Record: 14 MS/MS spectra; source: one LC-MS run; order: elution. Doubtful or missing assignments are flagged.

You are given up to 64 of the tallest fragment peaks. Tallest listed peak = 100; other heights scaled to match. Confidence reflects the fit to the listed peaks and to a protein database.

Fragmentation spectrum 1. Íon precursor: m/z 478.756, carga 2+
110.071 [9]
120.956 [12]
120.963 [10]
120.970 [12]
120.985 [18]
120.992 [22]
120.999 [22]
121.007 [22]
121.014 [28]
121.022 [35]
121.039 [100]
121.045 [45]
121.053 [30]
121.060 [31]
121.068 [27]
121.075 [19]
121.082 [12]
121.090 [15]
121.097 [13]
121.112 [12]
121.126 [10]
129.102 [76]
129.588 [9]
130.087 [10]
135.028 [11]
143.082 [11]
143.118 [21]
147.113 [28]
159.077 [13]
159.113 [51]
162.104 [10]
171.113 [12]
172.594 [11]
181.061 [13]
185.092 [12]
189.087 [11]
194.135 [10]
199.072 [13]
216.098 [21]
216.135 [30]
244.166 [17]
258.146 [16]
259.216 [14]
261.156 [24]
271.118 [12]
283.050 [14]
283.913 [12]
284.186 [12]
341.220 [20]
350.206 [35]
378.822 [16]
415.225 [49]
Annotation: no assignments
Rank 1: unidentified

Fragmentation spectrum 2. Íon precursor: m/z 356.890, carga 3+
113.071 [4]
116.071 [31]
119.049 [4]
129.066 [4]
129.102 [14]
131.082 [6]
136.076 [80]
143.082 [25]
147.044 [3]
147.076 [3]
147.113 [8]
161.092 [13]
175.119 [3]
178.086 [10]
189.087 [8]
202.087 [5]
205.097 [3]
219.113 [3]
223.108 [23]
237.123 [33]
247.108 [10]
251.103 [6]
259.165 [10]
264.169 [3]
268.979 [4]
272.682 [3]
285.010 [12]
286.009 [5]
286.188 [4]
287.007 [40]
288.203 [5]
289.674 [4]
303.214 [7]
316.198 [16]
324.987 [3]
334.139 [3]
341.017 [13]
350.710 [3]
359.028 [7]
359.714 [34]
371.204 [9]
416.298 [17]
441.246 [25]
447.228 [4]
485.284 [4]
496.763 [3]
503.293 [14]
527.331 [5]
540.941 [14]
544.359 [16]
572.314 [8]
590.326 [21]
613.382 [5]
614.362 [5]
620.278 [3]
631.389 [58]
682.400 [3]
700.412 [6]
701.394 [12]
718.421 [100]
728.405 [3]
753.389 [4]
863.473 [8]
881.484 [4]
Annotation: y(1)+ +R at 175.119 | y(2)+ +L at 288.203 | y(4)+ +KQ at 544.359 | y(4)++ at 272.682 | y(5)+ +S at 631.389 | y(5)++ at 316.198 | y(4)-NH3+ at 527.331 | y(4)-NH3++ at 264.169 | y(5)-H2O+ at 613.382 | y(5)-NH3+ at 614.362
Rank 1: LPQVSKQLR [favoured]

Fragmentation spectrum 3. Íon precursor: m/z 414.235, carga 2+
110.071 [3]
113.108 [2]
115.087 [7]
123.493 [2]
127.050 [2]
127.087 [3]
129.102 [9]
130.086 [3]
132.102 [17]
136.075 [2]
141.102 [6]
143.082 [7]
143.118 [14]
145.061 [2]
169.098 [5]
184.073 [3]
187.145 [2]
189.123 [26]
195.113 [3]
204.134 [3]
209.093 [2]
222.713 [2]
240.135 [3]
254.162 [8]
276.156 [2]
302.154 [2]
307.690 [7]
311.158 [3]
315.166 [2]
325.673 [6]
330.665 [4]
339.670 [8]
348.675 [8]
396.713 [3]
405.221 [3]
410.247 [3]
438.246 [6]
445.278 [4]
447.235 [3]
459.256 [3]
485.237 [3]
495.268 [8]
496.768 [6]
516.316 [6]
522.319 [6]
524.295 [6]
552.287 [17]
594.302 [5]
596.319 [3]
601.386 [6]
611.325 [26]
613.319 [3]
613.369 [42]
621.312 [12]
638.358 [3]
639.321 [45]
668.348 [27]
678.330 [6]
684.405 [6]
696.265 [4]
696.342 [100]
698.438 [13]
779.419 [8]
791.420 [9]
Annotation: no assignments
Rank 1: unknown

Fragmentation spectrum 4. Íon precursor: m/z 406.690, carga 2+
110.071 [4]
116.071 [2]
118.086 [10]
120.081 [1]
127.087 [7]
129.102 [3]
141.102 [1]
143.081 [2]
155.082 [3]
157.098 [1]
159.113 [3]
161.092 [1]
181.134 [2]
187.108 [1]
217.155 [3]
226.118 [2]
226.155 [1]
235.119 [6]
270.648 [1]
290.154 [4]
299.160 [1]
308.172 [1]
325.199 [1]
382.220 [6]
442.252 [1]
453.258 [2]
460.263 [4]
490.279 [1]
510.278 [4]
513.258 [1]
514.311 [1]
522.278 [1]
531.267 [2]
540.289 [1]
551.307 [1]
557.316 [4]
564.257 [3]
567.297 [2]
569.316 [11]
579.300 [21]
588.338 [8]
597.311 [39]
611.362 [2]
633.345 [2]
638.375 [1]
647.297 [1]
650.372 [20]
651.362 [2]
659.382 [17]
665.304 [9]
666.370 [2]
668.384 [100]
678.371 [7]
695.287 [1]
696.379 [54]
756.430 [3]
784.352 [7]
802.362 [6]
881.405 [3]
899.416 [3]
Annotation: no assignments
Rank 1: not identified
Seems to contain ions of: GPARAGSVV, charge 2, m/z 407.23; its peaks: y(1)+ at 118.086 | b(2)+ at 155.082 | y(2)+ at 217.155 | b(3)+ at 226.118 | b(4)+ at 382.220 | b(5)+ at 453.258 | b(6)+ at 510.278 | b(7)+ at 597.311 | y(7)+ at 659.382 | b(8)+ at 696.379

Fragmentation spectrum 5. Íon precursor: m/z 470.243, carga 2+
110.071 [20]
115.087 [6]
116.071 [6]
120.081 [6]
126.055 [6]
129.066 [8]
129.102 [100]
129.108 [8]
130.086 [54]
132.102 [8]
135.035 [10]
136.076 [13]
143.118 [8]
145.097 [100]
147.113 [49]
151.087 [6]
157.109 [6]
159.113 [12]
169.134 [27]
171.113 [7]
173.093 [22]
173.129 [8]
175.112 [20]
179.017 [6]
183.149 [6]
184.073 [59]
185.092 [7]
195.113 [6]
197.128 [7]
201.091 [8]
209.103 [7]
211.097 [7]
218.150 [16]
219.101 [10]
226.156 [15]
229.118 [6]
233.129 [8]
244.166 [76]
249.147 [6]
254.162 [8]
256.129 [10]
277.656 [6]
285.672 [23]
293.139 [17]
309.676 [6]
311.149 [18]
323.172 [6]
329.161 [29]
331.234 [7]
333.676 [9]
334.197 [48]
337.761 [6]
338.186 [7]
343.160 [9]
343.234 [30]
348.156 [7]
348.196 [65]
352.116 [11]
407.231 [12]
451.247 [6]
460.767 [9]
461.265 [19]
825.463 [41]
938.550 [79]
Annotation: no assignments
Rank 1: none found

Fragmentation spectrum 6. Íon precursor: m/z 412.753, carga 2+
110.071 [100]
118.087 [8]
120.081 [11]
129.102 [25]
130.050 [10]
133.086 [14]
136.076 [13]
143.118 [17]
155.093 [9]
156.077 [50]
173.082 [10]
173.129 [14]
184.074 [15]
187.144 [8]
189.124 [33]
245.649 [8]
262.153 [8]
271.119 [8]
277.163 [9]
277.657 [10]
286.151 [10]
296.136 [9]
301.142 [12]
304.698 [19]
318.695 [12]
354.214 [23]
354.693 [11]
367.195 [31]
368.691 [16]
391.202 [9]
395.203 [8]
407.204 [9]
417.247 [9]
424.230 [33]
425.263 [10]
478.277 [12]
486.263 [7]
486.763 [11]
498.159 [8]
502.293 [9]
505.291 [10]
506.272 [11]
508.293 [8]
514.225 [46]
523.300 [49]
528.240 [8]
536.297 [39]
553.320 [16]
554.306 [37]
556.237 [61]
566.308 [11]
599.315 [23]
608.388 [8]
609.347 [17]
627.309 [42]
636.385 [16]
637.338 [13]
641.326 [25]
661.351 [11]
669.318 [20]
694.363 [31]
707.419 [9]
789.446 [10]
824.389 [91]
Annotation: y(1)+ +V at 118.087 | y(2)+ +A at 189.124 | b(4)+ at 424.230 | b(5)+ +V at 523.300 | b(5)++ at 262.153 | b(6)+ +I at 636.385 | b(6)++ at 318.695 | b(7)+ +A at 707.419 | b(7)++ at 354.214 | b(4)-NH3+ at 407.204 | b(5)-H2O+ at 505.291 | b(5)-NH3+ at 506.272 | a(6)+ at 608.388 | internal TGH at 296.136 | internal TGHV at 395.203 | imm H at 110.071
Rank 1: KTGHVIAV [favoured]

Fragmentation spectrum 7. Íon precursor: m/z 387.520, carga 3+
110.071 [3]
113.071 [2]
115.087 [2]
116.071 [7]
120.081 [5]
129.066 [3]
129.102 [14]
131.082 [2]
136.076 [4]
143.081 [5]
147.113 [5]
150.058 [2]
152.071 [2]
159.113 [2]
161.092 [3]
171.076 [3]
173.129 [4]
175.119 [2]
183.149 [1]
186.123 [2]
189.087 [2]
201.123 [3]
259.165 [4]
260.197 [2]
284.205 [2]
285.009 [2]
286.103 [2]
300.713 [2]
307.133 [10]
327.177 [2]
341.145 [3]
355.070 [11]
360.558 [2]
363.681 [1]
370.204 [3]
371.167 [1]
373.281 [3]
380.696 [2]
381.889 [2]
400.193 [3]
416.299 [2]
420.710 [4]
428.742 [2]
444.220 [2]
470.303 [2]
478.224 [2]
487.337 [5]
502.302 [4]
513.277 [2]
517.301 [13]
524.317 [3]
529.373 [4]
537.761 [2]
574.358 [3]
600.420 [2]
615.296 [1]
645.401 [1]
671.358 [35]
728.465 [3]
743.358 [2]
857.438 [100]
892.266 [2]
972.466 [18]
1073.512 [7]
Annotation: y(3)+ +RRW at 517.301 | y(5)++ +QD at 380.696 | y(6)+ +P at 857.438 | y(7)+ +D at 972.466 | y(8)+ +T at 1073.512 | b(2)+ +ST at 189.087 | y(4)-NH3+ at 615.296 | y(5)-NH3+ at 743.358 | y(6)-NH3++ at 420.710 | y(7)-NH3++ at 478.224 | b(2)-H2O+ at 171.076 | b(3)-H2O+ at 286.103 | a(2)+ at 161.092 | internal DPQ at 341.145 | internal QDR at 400.193
Rank 1: STDPQDRRW [probable]

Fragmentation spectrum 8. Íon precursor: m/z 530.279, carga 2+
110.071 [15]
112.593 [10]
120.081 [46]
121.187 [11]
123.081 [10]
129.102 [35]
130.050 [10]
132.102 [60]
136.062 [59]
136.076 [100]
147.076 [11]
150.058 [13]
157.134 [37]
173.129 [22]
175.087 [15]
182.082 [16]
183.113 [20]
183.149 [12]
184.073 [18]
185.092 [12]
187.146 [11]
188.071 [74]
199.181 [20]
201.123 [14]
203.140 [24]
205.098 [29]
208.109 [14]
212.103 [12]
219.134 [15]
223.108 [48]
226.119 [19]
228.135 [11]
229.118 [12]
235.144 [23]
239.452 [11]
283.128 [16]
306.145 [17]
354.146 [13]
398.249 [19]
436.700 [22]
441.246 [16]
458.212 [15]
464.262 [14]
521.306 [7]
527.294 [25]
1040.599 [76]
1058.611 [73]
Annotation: no assignments
Rank 1: unassigned

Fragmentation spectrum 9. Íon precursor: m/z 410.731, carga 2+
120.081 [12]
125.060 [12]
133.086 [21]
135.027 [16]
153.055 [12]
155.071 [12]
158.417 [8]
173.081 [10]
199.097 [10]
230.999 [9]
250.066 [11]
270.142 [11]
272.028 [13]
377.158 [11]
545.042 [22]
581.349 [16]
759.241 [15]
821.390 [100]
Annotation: no assignments
Rank 1: no peptide assigned

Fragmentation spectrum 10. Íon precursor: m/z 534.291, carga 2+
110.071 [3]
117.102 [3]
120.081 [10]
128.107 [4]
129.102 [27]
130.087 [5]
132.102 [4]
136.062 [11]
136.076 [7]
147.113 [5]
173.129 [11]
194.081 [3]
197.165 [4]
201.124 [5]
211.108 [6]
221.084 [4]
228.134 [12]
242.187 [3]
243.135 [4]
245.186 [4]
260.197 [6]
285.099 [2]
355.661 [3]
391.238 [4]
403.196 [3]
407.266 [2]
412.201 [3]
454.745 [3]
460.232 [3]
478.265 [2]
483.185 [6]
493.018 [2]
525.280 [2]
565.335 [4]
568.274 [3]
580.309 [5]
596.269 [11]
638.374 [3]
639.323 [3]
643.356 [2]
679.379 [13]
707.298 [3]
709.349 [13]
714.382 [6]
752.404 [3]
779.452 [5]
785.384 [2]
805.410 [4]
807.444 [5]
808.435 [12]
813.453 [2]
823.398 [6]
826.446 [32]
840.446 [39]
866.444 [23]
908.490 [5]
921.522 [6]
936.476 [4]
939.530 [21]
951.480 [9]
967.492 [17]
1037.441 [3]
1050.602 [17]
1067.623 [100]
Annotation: y(1)+ +I at 132.102 | y(9)+ at 840.446 | y(10)+ +V at 939.530 | b(2)+ +QV at 228.134 | b(7)+ at 679.379 | b(9)+ +GA at 807.444 | b(10)+ +E at 936.476 | y(2)-H2O+ at 243.135 | b(2)-NH3+ at 211.108 | a(10)+ at 908.490 | p-H2O++ at 525.280
Rank 1: QVPPSVAGAEI [probable]; VQTEDHLLL [outside chance]

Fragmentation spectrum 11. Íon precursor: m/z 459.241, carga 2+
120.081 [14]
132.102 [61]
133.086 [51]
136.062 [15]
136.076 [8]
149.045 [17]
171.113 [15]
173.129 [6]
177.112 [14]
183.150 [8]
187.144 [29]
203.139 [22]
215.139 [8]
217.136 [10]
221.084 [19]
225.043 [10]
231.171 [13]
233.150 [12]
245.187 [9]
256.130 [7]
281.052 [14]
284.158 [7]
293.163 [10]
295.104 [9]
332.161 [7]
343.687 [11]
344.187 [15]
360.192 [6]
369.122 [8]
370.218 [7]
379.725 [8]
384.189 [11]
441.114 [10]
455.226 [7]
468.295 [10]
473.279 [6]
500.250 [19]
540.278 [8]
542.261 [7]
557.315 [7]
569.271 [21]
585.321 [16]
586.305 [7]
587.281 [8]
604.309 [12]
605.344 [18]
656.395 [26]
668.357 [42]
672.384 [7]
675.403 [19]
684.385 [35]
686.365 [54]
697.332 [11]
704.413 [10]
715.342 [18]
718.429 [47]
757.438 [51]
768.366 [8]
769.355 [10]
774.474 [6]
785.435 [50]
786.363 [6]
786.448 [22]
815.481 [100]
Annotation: y(1)+ +L at 132.102 | y(2)+ +A at 203.139 | b(3)+ +SPF at 332.161 | b(5)+ +PA at 500.250 | b(6)+ +S at 587.281 | b(7)+ +Q at 715.342 | b(6)-H2O+ at 569.271 | b(7)-H2O+ at 697.332 | b(8)-H2O+ at 768.366 | b(8)-NH3+ at 769.355 | imm F at 120.081
Rank 1: SPFPASQAL [probable]

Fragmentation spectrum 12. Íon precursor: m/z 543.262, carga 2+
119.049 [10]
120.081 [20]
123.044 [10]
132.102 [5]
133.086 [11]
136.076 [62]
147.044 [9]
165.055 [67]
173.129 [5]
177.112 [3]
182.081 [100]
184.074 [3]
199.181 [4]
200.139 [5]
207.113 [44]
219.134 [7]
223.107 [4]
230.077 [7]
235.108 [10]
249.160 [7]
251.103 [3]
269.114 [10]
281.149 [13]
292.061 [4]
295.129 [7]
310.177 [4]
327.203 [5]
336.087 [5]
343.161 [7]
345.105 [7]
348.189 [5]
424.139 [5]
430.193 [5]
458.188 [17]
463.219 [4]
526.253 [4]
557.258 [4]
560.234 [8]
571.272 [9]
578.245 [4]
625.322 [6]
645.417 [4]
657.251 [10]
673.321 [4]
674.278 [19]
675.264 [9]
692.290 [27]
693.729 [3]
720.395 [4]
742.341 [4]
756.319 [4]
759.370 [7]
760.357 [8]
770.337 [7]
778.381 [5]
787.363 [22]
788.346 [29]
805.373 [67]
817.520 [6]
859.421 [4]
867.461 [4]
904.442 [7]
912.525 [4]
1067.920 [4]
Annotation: y(1)+ +Y at 182.081 | y(2)+ +V at 281.149 | b(2)+ +SF at 235.108 | b(3)+ +L at 348.189 | b(4)+ +D at 463.219 | b(5)+ +D at 578.245 | b(6)+ +N at 692.290 | b(7)+ +L at 805.373 | b(8)+ +V at 904.442 | b(5)-H2O+ at 560.234 | b(6)-H2O+ at 674.278 | b(6)-NH3+ at 675.264 | b(7)-H2O+ at 787.363 | b(7)-NH3+ at 788.346 | a(2)+ at 207.113 | internal DN at 230.077 | internal NLV at 327.203 | internal DNL at 343.161 | internal DDN at 345.105 | internal LDDN at 458.188 | imm F at 120.081 | imm Y at 136.076
Rank 1: SFLDDNLVY [secure]

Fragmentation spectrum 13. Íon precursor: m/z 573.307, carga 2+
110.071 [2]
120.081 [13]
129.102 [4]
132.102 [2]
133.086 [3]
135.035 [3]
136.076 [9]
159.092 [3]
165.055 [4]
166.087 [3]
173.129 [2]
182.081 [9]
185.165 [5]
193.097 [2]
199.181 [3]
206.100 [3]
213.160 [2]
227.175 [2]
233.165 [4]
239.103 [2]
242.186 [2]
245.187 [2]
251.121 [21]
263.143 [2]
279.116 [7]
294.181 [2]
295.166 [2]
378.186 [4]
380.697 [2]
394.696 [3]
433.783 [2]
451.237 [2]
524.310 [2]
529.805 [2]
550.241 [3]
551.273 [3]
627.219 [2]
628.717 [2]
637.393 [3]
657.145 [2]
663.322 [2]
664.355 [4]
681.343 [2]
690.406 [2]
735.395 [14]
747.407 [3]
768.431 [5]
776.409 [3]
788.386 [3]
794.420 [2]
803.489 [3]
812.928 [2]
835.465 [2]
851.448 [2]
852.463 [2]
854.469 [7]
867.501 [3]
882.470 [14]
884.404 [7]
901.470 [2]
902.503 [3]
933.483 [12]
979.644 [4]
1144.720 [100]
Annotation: y(1)+ +L at 132.102 | y(2)+ +Y at 295.166 | y(6)+ at 768.431 | y(7)+ +V at 867.501 | b(2)+ +FM at 279.116 | b(3)+ +V at 378.186 | b(7)+ at 851.448 | a(2)+ at 251.121 | imm F at 120.081 | imm Y at 136.076
Rank 1: FMVNLVFYL [uncertain]; LYFAWLGLY [outside chance]

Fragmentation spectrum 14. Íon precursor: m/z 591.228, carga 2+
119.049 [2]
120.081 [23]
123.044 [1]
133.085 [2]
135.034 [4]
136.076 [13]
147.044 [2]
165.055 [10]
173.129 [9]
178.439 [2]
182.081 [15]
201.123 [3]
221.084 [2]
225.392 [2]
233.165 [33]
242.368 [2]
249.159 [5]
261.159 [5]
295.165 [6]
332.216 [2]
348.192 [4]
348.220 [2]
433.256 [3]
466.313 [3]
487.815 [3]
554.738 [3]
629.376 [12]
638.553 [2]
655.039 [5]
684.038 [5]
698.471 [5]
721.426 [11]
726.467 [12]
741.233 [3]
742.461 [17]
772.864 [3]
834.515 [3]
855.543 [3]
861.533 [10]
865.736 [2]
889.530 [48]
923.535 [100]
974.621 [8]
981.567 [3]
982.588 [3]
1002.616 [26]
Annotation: no assignments
Rank 1: no confident match

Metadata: The origin of the sample is Homo sapiens. Recorded for this sample: material: primary tumor tissue (colon); clinical group: gastrointestinal stromal tumor; extract: HLA class I peptides (W6/32 immunoprecipitation). Protease: none. Recorded on Orbitrap Ascend.